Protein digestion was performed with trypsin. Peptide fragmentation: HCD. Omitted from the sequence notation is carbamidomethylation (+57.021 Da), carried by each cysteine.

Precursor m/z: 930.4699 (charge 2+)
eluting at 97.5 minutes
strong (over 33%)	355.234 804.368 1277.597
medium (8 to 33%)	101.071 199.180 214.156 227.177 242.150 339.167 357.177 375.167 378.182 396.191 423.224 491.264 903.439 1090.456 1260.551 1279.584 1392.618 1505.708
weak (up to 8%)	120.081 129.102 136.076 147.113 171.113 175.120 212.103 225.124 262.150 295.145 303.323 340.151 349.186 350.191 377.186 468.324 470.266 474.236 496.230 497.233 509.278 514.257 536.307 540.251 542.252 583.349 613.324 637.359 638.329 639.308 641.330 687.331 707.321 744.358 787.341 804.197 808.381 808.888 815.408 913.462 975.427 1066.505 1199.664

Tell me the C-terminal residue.
It is arginine (R).

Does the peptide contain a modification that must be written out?
None to report.

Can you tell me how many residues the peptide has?
16 residues long.

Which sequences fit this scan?
ILQIDPNYVPGQMESR (very strong, 99%)

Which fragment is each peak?
mz,ion
1277.60,y11
804.37,y7
355.23,b3
101.07,imm Q
1392.62,y12
903.44,y8
357.18,internal QID
242.15,internal LQ
227.18,b2
199.18,a2
1505.71,y13
375.17,internal PNY
214.16,internal LQ-CO
212.10,internal PN
744.36,y13-H2O++
1066.51,y9
262.15,y2
136.08,imm Y
808.89,y14-H2O++ M+1
583.35,b5
639.31,y11++
470.27,internal LQID
468.32,b4
474.24,internal PNYV
377.19,internal NYV
175.12,y1
808.38,y14-H2O++
787.34,y7-NH3
707.32,y6

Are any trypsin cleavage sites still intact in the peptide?
No missed sites.